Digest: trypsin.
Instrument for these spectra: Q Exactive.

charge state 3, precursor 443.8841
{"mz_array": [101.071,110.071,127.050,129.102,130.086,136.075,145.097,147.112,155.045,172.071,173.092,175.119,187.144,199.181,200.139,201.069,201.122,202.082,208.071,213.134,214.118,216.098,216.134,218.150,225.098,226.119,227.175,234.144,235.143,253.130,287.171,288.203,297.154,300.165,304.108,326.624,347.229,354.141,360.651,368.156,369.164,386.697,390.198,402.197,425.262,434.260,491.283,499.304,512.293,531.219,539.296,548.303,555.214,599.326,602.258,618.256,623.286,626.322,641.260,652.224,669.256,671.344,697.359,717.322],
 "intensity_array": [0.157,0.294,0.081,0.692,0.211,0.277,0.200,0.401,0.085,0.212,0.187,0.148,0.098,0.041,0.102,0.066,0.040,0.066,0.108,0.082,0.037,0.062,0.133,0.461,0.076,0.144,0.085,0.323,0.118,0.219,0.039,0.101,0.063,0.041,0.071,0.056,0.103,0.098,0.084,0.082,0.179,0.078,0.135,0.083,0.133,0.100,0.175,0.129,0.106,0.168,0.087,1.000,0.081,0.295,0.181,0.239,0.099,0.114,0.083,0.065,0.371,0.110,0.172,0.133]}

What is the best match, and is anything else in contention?
SEHSNNLGGSLSK
Confidence: firm, 99%
Other candidates: none

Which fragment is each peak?
147.112 is y1, 234.144 is y2, 347.229 is y3, 434.260 is y4, 491.283 is y5, 548.303 is y6, 354.141 is b3, 555.214 is b5, 669.256 is b6, 129.102 is y1-H2O, 130.086 is y1-NH3, 216.134 is y2-H2O, 652.224 is b6-NH3, 641.260 is a6, 202.082 is internal GGS, 110.071 is Imm-H

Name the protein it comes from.
rDNA transcriptional regulator POL5 (POL5, P39985), residues 871 to 883.